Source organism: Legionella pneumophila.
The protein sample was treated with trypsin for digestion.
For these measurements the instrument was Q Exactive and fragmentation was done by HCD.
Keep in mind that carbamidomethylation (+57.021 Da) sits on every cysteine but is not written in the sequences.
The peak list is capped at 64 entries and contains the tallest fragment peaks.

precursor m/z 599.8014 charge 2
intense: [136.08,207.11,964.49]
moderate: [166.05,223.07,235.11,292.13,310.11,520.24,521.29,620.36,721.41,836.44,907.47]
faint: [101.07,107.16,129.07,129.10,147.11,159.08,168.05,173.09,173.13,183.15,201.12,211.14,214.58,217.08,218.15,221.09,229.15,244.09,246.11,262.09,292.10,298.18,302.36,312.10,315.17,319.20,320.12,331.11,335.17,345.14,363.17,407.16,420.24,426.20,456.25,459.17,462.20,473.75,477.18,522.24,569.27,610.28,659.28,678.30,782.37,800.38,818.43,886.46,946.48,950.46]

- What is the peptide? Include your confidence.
  AYGADTVTTTAK (confidence 99%)

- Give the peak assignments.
  147.11 y1; 218.15 y2; 319.20 y3; 420.24 y4; 521.29 y5; 620.36 y6; 721.41 y7; 836.44 y8; 907.47 y9; 964.49 y10; 235.11 b2; 292.13 b3; 363.17 b4; 129.10 y1-H2O; 201.12 y2-NH3; 818.43 y8-H2O; 946.48 y10-H2O; 473.75 y10-H2O^2; 207.11 a2; 335.17 a4; 101.07 int. GA-CO; 129.07 int. GA; 173.09 int. TA; 217.08 int. DT; 221.09 int. YG; 244.09 int. GAD; 345.14 int. GADT; 407.16 int. YGAD; 136.08 imm. Y

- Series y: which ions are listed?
  y1, y2, y3, y4, y5, y6, y7, y8, y9 and y10.